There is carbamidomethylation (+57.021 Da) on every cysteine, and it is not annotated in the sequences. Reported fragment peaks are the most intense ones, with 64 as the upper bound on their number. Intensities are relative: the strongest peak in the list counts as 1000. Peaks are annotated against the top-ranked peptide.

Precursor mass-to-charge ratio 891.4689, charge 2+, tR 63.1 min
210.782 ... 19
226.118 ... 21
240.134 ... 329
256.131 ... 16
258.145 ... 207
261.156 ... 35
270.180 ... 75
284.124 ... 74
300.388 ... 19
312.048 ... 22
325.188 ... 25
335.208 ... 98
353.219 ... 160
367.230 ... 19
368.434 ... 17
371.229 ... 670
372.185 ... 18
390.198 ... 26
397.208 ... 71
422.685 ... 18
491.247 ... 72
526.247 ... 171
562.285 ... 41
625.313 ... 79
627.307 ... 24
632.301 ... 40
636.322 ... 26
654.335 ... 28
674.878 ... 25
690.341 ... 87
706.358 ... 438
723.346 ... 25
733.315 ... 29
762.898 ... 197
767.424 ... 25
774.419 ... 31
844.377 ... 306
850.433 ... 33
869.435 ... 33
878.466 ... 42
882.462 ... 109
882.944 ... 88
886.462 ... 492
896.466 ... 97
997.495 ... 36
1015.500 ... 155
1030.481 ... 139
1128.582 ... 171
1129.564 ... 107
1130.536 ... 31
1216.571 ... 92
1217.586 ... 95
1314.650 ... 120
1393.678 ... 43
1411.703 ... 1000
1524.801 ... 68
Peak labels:
261.16: y2
390.20: y3
491.25: y4
562.29: y5
690.34: y6
886.46: y8
1015.50: y9
1128.58: y10
1314.65: y12
1411.70: y13
706.36: y13^2+
1524.80: y14
762.90: y14^2+
258.15: b2
371.23: b3
654.34: b6
767.42: b7
896.47: b8
372.19: y3-H2O
869.44: y8-NH3
997.50: y9-H2O
1393.68: y13-H2O
240.13: b2-H2O
353.22: b3-H2O
878.47: b8-H2O
882.46: parent-H2O^2+
882.94: parent-NH3^2+
284.12: internal PGE
325.19: internal PVQ
397.21: internal LPGE
526.25: internal PGELE
Assignment: EKLPGELEPVQATQ[+0.9840]NK
Confidence: 90%
Next best: EKLPGELEPVQATQN[+0.9840]K - 10%
Positional isomers that this scan does not fully resolve.
Mods: deamidation on Q14 | Error: +1.4 ppm | Share of listed intensity explained: 78% | Organism: Homo sapiens | Observed mass: 1780.923 Da | Order not fixed by the main ion series: E1-K2, G5-E6, P9-V10, N15-K16

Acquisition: Sampled organism(s): Homo sapiens. Conditions of this sample: run type: fraction series; material: cell lysate tryptic digest; method: 2D SCX-RP UHPLC-MS/MS, long gradients; fraction: SCX 50 mM salt step. The digestion used trypsin. The peptide ions were fragmented by HCD.